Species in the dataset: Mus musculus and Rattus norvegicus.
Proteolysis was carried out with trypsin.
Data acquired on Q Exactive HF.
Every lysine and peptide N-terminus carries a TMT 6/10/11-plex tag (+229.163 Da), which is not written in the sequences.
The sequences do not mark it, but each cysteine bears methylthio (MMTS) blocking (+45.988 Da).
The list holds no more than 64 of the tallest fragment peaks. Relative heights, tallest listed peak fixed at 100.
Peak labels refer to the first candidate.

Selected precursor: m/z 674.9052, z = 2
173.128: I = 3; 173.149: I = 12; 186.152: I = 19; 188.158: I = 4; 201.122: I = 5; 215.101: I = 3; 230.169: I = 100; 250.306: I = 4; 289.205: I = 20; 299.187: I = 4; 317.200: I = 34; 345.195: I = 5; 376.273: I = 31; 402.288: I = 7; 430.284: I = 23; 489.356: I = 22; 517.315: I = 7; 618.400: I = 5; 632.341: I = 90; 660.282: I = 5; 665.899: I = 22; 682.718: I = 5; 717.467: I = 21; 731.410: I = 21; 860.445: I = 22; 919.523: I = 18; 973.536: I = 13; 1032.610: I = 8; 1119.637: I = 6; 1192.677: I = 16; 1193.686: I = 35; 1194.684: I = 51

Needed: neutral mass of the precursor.
Take the m/z, subtract 1.00728, multiply what remains by 2, and you get 1347.796 Da.

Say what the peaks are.
y1 +K = 376.273; y2 +I = 489.356; y3 +E = 618.400; y4 +V = 717.467; y6 +SD = 919.523; y7 +L = 1032.610; b1 +S = 317.200; b2 +L = 430.284; b3 +S = 517.315; b4 +D = 632.341; b5 +V = 731.410; b6 +E = 860.445; b7 +I = 973.536; a1 = 289.205; a2 = 402.288; precursor-18^2 = 665.899; LS-28 internal = 173.128; LS internal = 201.122; DV internal = 215.101; intact tag = 230.169

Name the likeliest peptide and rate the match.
{"SLSDVEIK": 0.99}

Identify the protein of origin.
Xin actin-binding repeat-containing protein 2 (Xirp2, Q4U4S6, Mus musculus), residues 2190 to 2197 (shared; other genes: 1).